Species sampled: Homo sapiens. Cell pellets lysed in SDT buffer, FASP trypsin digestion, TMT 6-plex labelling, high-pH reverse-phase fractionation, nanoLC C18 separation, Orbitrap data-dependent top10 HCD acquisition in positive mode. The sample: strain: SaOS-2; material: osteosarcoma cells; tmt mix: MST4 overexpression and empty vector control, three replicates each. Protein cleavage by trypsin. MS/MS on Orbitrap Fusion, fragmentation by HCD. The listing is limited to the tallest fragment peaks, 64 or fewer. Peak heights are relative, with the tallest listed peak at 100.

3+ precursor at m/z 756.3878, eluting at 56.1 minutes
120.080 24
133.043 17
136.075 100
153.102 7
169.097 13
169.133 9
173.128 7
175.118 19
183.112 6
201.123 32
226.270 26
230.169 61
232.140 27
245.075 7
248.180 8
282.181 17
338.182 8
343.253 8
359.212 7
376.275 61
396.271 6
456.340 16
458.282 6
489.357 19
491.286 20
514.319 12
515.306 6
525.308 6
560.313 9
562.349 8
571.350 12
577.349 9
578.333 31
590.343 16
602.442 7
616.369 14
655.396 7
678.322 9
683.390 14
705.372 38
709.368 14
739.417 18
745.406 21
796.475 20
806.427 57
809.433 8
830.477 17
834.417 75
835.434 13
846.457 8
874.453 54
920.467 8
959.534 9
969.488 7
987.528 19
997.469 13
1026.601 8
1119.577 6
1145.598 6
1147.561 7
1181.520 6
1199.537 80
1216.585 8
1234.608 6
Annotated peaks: 376.275 [y_1 +K(tmt)] | 578.333 [y_3 +SD] | 709.368 [y_4 +M] | 806.427 [y_5 +P] | 920.467 [y_6 +N] | 343.253 [b_1 +(tmt)-L] | 456.340 [b_2 +L] | 616.369 [b_3 +C(cam)] | 745.406 [b_4 +E] | 874.453 [b_5 +E] | 987.528 [b_6 +L] | 1147.561 [b_7 +C(cam)] | 1234.608 [b_8 +S] | 560.313 [y_3-H2O] | 1216.585 [b_8-H2O] | 846.457 [a_5] | 959.534 [a_6] | 1119.577 [a_7] | 133.043 [imm C(cam)] | 230.169 [whole tag]
Suggested sequence: (tmt)-LLC(cam)EELC(cam)SLNPMSDK(tmt) [very high, 99%]
Modifications: a TMT 6/10/11-plex tag on the N-terminus, carbamidomethylation on C3, carbamidomethylation on C7 and a TMT 6/10/11-plex tag on K15; Chemical formula: C90[13C]8H165N21[15N]2O31S3; Error: +0.1 ppm; Share of listed intensity explained: 36%; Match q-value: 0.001; Protein match: DIS3-like exonuclease 2 (DIS3L2, Q8IYB7); Position in protein: 447-461; Precursor neutral mass: 2266.142 Da